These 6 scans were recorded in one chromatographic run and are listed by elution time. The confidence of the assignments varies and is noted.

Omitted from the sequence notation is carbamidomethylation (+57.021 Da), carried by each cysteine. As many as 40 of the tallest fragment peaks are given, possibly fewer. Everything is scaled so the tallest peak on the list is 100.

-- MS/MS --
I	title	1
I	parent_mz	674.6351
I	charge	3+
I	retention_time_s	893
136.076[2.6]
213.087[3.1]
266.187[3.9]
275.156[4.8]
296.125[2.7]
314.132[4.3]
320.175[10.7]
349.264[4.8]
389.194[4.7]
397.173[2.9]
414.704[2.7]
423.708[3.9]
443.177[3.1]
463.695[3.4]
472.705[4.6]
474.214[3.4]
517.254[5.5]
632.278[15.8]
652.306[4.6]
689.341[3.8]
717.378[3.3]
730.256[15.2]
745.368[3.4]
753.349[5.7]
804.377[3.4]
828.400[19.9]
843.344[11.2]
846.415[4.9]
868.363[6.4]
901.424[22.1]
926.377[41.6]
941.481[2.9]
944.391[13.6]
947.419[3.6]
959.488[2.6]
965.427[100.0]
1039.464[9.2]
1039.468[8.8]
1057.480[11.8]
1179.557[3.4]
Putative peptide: RYS(ph)QDITLPDTM(ox)TEQK
Confidence: secure
Mass error: +1.1 ppm
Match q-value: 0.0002
Fragment annotation: 136.076 [Y immonium], 213.087 [internal PD], 320.175 [b2], 389.194 [b3-H3PO4], 423.708 [b7-H3PO4++], 463.695 [b7-H2O++], 472.705 [b7++], 474.214 [y8-H2O++], 517.254 [b4-H3PO4], 632.278 [b5-H3PO4], 652.306 [y5], 730.256 [b5], 745.368 [b6-H3PO4], 753.349 [y6], 804.377 [y7-CH4SO], 843.344 [b6], 846.415 [b7-H3PO4], 868.363 [y7], 926.377 [b7-H2O], 944.391 [b7], 947.419 [y8-H2O], 959.488 [b8-H3PO4], 965.427 [y8], 1039.464 [b8-H2O], 1057.480 [b8], 1179.557 [y10]

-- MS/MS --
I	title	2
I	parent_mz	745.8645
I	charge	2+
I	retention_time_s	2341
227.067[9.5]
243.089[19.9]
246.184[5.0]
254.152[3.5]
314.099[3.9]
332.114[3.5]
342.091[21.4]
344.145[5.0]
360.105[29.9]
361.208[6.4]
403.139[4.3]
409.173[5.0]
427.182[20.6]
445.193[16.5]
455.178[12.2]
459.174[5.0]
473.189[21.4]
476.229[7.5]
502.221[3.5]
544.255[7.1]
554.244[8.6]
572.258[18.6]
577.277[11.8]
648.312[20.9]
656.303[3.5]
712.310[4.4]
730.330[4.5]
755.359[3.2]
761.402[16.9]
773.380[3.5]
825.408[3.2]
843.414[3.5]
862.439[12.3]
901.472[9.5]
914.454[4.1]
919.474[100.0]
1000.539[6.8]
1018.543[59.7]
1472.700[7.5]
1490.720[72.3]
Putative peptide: EDDIVGTLATDDVK
Confidence: secure
Mass error: -0.2 ppm
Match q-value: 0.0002
Fragment annotation: 227.067 [b2-H2O], 246.184 [y2], 332.114 [a3], 342.091 [b3-H2O], 344.145 [internal DDI], 360.105 [b3], 361.208 [y3], 445.193 [a4], 455.178 [b4-H2O], 473.189 [b4], 476.229 [y4], 554.244 [b5-H2O], 572.258 [b5], 577.277 [y5], 648.312 [y6], 712.310 [b7-H2O], 730.330 [b7], 761.402 [y7], 825.408 [b8-H2O], 843.414 [b8], 862.439 [y8], 901.472 [y9-H2O], 914.454 [b9], 919.474 [y9], 1000.539 [y10-H2O], 1018.543 [y10], 1490.720 [parent]

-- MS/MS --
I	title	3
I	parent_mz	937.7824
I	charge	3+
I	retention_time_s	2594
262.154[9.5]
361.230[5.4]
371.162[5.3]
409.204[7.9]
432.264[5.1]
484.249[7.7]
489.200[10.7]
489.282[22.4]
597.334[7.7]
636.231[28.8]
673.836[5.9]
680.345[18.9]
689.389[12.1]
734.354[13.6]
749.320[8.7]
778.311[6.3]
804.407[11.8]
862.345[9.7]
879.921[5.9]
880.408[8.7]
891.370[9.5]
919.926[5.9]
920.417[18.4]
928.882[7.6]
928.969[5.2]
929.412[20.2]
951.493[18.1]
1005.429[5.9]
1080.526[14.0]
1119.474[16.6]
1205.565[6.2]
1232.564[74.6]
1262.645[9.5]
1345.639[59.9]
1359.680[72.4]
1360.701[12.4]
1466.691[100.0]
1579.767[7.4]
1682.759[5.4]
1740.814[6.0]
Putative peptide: (pyro)-QVDYM(ox)IQQNLIPCIEFDTVGSVSR
Confidence: probable
Mass error: -0.1 ppm
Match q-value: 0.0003
Fragment annotation: 262.154 [y2], 484.249 [y9++], 489.200 [b4], 636.231 [b5], 749.320 [b6], 1005.429 [b8], 1119.474 [b9], 1232.564 [b10], 1345.639 [b11], 1466.691 [y13], 1579.767 [y14]

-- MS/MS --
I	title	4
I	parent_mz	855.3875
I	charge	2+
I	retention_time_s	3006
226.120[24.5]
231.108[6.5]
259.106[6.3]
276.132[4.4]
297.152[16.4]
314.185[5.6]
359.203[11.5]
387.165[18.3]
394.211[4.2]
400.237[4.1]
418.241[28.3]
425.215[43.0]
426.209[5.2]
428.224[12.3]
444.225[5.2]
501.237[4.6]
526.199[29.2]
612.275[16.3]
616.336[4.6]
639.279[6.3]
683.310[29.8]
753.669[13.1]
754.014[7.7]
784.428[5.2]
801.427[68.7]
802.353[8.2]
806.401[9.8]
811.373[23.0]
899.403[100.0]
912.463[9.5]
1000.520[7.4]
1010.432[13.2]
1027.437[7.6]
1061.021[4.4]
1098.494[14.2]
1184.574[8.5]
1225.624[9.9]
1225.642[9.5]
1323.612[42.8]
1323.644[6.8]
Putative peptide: (pyro)-QFQPQAQPYIS(ph)PSR
Confidence: probable
Mass error: -0.3 ppm
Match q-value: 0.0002
Fragment annotation: 226.120 [internal QP], 259.106 [b2], 276.132 [internal FQ], 297.152 [internal PQA], 359.203 [y3], 387.165 [b3], 425.215 [internal QPQA], 428.224 [y4-H3PO4], 526.199 [y4], 612.275 [b5], 639.279 [y5], 683.310 [b6], 801.427 [y7-H3PO4], 802.353 [y6], 806.401 [parent-H3PO4++], 811.373 [b7], 899.403 [y7], 1000.520 [y9-H3PO4], 1010.432 [y8-NH3], 1098.494 [y9], 1184.574 [b10], 1225.624 [y11-H3PO4], 1323.612 [y11]

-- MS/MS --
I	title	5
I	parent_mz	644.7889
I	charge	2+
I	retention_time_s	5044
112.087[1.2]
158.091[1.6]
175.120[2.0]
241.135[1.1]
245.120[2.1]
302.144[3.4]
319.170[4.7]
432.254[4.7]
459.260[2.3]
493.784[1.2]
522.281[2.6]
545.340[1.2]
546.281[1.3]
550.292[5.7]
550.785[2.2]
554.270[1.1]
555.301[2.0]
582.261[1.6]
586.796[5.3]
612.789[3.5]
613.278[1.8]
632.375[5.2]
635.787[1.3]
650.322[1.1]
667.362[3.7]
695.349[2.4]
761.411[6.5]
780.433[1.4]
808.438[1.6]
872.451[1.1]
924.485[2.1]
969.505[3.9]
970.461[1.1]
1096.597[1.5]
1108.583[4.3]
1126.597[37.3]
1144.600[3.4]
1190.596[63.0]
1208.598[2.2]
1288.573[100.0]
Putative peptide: M(ox)GS(ph)RESLLGSR
Confidence: probable
Mass error: -0.8 ppm
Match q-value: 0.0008
Fragment annotation: 112.087 [R-NH3 immonium], 158.091 [y1-NH3], 175.120 [y1], 245.120 [y2-NH3], 302.144 [y3-NH3], 319.170 [y3], 432.254 [y4], 459.260 [y8++], 522.281 [y10-H3PO4++], 545.340 [y5], 612.789 [parent-CH4SO++], 632.375 [y6], 635.787 [parent-H2O++], 761.411 [y7], 1288.573 [parent]

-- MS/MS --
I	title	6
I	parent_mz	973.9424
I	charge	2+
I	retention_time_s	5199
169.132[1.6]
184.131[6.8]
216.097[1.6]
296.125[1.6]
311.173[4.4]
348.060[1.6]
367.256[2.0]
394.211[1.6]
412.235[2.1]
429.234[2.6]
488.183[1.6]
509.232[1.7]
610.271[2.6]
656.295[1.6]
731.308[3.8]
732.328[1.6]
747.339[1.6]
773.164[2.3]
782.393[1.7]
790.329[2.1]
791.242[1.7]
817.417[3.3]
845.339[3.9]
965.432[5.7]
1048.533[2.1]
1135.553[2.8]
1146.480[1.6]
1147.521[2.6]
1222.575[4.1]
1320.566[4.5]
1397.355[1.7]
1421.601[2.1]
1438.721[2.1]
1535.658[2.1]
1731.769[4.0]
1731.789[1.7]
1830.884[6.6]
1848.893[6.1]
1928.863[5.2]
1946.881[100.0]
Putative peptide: QSPVNTSSSTLNSSGSVS(ph)K
Confidence: outside chance
Lower-ranked matches: QSPVNTSSSTLNSSGS(ph)VSK, outside chance; QSPVNTSSSTLNSS(ph)GSVSK, outside chance; QSPVNTSSSTLNS(ph)SGSVSK, outside chance
Fragment annotation for the leading candidate: 216.097 [b2], 296.125 [b3-NH3], 311.173 [internal PVN], 394.211 [b4-H2O], 509.232 [b5-NH3], 731.308 [y7], 817.417 [y17-H3PO4++], 845.339 [y8], 965.432 [parent-NH3++], 1048.533 [y11-H3PO4], 1135.553 [y12-H3PO4], 1222.575 [y13-H3PO4], 1320.566 [y13], 1421.601 [y14], 1535.658 [y15], 1731.789 [y17]

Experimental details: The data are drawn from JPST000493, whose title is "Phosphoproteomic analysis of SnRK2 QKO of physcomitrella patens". The sample: organism: Physcomitrella patens. Enzyme used for proteolysis: trypsin. Instrument for these spectra: TripleTOF 5600.